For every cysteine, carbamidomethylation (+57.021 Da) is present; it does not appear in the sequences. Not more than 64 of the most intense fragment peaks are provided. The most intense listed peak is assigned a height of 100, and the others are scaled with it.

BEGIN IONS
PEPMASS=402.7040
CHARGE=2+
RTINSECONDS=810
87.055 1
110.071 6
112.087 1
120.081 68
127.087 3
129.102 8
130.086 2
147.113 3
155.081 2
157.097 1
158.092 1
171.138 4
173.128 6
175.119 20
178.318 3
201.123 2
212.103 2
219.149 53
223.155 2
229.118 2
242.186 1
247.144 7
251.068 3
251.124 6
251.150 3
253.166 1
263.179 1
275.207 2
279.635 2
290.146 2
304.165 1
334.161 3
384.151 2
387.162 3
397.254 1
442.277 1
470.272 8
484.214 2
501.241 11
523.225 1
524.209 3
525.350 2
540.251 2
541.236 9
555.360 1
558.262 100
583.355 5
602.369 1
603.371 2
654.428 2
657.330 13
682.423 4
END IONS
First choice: FVGPNDR
Reliability: high, 98%
Close rivals: -
Chemical formula: C35H53N11O11
Matched intensity: 82%
Residues whose order the peaks leave open: P4-N5
Assignments:
* 87.055 = Imm-N
* 112.087 = Imm-R-NH3
* 120.081 = Imm-F
* 127.087 = int GP-CO
* 129.102 = int VG-CO
* 155.081 = int GP
* 157.097 = int VG
* 158.092 = y1-NH3
* 175.119 = y1
* 212.103 = int PN
* 219.149 = a2
* 247.144 = b2
* 251.124 = y4(2+)
* 279.635 = y5(2+)
* 290.146 = y2
* 304.165 = b3
* 384.151 = int GPND
* 387.162 = y3-NH3
* 484.214 = y4-NH3
* 501.241 = y4
* 540.251 = y5-H2O
* 541.236 = y5-NH3
* 558.262 = y5
* 657.330 = y6
Another precursor seems to contribute: LRAEIVHLKK, 3+, precursor 402.93. Ions: y1 147.113, y2 275.207, b4 470.272, y4 525.350, b5 583.355, b6 682.423

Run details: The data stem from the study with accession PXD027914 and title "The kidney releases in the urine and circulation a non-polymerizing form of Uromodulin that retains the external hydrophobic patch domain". Sample conditions: organism: Homo sapiens; method: Orbitrap Fusion Lumos, trypsin digest, EThcD. The digest was prepared with trypsin. The experiment used HCD for fragmentation.